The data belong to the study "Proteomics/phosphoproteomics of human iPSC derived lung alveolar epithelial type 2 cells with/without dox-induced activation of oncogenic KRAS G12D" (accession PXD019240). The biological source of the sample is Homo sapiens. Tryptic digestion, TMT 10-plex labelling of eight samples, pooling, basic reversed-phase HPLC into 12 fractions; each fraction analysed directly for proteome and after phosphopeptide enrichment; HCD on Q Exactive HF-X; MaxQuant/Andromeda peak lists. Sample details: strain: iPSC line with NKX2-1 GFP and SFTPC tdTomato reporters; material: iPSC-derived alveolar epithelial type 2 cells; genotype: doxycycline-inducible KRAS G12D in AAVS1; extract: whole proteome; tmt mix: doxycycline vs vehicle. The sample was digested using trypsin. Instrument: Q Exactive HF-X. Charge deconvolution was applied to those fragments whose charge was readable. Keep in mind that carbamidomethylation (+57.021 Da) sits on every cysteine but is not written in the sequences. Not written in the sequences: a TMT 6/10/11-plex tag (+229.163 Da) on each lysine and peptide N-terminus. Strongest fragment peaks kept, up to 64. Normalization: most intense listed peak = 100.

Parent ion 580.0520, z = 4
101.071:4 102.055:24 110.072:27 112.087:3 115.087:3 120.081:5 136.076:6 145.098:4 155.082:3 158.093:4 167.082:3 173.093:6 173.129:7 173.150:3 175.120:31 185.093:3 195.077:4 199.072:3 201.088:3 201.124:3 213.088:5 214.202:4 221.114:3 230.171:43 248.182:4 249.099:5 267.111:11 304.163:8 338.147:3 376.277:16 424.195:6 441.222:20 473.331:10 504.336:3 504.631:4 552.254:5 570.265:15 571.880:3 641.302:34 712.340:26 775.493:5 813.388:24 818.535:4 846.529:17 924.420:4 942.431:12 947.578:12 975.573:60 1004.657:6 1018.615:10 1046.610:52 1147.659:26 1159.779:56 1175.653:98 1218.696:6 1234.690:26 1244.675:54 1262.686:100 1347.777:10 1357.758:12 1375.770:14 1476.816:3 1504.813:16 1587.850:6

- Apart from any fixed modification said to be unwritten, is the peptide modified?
  No modifications to list.

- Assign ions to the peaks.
  175.120	y1
304.163	y2
441.222	y3
221.114	y3^2+
570.265	y4
641.302	y5
712.340	y6
813.388	y7
942.431	y8
775.493	b3
846.529	b4
975.573	b5
1046.610	b6
1175.653	b7
1262.686	b8
1375.770	b9
1504.813	b10
158.093	y1-NH3
424.195	y3-NH3
552.254	y4-H2O
924.420	y8-H2O
1244.675	b8-H2O
1357.758	b9-H2O
1587.850	b11-H2O
818.535	a4
947.578	a5
1018.615	a6
1147.659	a7
1234.690	a8
1347.777	a9
1476.816	a10
145.098	int TA-CO
155.082	int TA-H2O
173.093	int TA
173.129	int SL-CO
201.088	int AE
201.124	int SL
249.099	int EH-H2O
267.111	int EH
338.147	int AEH
102.055	immonium E
110.072	immonium H
112.087	immonium R-NH3
230.171	tag ion

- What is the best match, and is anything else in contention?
  1. GKMAEAESLETAAEHER (0.99)

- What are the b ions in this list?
  b3, b4, b5, b6, b7, b8, b9 and b10.

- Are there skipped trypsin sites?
  Uncut after K2; total 1.